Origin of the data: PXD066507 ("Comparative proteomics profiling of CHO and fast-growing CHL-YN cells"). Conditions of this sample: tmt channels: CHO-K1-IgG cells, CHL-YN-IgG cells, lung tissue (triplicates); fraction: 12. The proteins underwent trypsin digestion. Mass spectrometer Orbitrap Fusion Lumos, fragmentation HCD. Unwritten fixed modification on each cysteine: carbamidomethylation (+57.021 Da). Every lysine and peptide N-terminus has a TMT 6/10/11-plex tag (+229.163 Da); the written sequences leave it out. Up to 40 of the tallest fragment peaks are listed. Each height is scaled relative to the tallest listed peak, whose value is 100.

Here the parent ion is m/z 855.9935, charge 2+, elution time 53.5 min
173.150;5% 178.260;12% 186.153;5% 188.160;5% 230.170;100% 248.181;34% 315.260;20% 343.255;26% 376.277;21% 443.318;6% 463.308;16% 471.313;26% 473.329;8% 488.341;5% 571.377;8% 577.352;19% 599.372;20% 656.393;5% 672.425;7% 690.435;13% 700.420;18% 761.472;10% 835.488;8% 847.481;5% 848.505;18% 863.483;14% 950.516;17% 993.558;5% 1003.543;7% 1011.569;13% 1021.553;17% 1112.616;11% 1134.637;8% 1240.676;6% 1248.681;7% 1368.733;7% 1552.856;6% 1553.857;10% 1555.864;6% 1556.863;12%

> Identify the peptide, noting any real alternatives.
1. LQQTYSALNSK - 99%

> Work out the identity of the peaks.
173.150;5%[?] 178.260;12%[?] 186.153;5%[?] 188.160;5%[?] 230.170;100%[intact tag] 248.181;34%[?] 315.260;20%[a1] 343.255;26%[b1] 376.277;21%[y1] 443.318;6%[a2] 463.308;16%[y2] 471.313;26%[b2] 473.329;8%[?] 488.341;5%[?] 571.377;8%[a3] 577.352;19%[y3] 599.372;20%[b3] 656.393;5%[?] 672.425;7%[y4-H2O] 690.435;13%[y4] 700.420;18%[b4] 761.472;10%[y5] 835.488;8%[a5] 847.481;5%[p-NH3++] 848.505;18%[y6] 863.483;14%[b5] 950.516;17%[b6] 993.558;5%[y7-H2O] 1003.543;7%[b7-H2O] 1011.569;13%[y7] 1021.553;17%[b7] 1112.616;11%[y8] 1134.637;8%[b8] 1240.676;6%[y9] 1248.681;7%[b9] 1368.733;7%[y10] 1552.856;6%[?] 1553.857;10%[?] 1555.864;6%[?] 1556.863;12%[?]